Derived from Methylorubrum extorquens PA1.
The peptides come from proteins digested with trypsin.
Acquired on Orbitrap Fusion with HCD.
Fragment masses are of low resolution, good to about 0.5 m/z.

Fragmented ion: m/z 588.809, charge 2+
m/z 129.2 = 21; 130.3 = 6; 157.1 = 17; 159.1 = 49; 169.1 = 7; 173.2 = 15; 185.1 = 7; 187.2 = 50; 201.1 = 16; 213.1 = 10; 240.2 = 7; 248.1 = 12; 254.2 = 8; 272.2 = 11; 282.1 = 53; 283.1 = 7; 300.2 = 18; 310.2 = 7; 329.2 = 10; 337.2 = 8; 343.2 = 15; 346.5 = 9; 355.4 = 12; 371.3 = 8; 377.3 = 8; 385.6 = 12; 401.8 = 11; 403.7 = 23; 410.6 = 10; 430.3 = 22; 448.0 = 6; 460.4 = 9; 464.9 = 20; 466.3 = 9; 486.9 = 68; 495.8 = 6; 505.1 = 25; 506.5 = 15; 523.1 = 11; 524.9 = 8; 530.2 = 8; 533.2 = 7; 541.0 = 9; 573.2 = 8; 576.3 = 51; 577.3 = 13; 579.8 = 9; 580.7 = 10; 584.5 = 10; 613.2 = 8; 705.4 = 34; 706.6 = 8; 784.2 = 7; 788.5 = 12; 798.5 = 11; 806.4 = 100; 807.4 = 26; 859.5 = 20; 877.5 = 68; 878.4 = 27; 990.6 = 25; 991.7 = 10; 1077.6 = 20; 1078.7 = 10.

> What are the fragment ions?
248.1 (y2); 377.3 (y3); 576.3 (y5); 705.4 (y6); 806.4 (y7); 403.7 (y7++); 877.5 (y8); 990.6 (y9); 495.8 (y9++); 1077.6 (y10); 187.2 (b2); 300.2 (b3); 371.3 (b4); 129.2 (y1-H2O); 788.5 (y7-H2O); 486.9 (y9-H2O++); 169.1 (b2-H2O); 282.1 (b3-H2O); 159.1 (a2); 272.2 (a3); 343.2 (a4); 579.8 (parent-H2O++); 577.3 (y5 isotope); 807.4 (y7 isotope); 878.4 (y8 isotope); 991.7 (y9 isotope); 1078.7 (y10 isotope)

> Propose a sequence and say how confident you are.
VSLATEAQETK (99%)

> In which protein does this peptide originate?
SPFH domain-containing protein (KEC54_17270, A0AAX3W9V2), residues 108 to 118; the same sequence is also encoded elsewhere (other genes: 1).

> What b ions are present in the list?
b2, b3 and b4.

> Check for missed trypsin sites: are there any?
No missed cleavages.